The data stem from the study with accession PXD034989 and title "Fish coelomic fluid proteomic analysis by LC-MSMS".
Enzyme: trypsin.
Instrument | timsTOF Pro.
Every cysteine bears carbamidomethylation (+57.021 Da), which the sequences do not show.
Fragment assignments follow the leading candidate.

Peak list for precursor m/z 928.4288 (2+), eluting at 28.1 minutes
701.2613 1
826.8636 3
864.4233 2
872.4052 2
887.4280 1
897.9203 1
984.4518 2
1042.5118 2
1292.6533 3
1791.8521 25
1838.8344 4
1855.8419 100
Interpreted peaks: 872.4052 y8, 1042.5118 y10, 1292.6533 y12, 701.2613 b6, 984.4518 b9, 826.8636 b15++, 1855.8419 precursor
Ranking:
1) SAEM[+15.9949]EHLGIM[+15.9949]GPMVHGK (45%)
2) SAEM[+15.9949]EHLGIMGPM[+15.9949]VHGK (45%)
Positional isomers that this scan does not fully resolve.
Protein: ferroxidase (cp, A0A6P6J1W4)